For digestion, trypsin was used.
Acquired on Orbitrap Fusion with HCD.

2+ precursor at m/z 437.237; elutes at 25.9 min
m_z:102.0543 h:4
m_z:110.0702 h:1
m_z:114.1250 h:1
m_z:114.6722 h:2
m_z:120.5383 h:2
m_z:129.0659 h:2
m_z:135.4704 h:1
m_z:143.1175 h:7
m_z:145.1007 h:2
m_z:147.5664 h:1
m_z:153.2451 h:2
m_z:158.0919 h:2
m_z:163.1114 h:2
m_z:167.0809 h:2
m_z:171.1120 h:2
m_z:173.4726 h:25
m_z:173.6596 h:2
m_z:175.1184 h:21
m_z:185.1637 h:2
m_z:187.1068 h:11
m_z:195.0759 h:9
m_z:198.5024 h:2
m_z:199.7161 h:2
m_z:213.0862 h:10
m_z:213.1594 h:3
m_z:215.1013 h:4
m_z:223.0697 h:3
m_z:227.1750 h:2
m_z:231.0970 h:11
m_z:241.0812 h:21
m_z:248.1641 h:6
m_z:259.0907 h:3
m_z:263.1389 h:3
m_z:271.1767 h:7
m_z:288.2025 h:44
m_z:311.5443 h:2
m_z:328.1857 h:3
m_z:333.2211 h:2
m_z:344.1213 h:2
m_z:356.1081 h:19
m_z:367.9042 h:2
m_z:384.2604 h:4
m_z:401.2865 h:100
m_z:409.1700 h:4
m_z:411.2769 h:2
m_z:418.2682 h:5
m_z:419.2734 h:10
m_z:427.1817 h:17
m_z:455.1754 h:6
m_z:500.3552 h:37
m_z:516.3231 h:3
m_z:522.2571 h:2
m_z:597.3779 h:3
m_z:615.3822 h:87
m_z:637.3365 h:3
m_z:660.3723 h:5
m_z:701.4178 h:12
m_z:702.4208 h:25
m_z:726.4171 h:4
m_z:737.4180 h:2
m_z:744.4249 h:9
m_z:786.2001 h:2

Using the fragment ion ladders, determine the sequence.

Taking the precursor at m/z 437.237 with its charge of 2+, we get a neutral mass of 872.459 Da.

From a start of water plus a proton (19.018), the y ions read from the C-terminal end:
y1 175.1184: +156.1006 = R
y2 288.2025: +113.0841 = L/I
y3 401.2865: +113.0840 = L/I
y4 500.3552: +99.0687 = V
y5 615.3822: +115.0270 = D
y6 744.4249: +129.0427 = E
What is left from the last y ion to MH+: 129.04 = E

We match the spectrum to EEDVILR, calculated mass 872.460 Da. The mass differences alone cannot distinguish L from I.

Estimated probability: 99%
Fragment assignments:
401.2865 y(3)
615.3822 y(5)
288.2025 y(2)
500.3552 y(4)
175.1184 y(1)
241.0812 b(2)-18
356.1081 b(3)-18
187.1068 internal DV-28
231.0970 a(2)
744.4249 y(6)
271.1767 y(2)-17
455.1754 b(4)-18
215.1013 internal DV
384.2604 y(3)-17
726.4171 y(6)-18
102.0543 a(1)
328.1857 internal DVI
213.1594 internal VI
259.0907 b(2)
185.1637 internal VI-28
227.1750 internal IL
158.0919 y(1)-17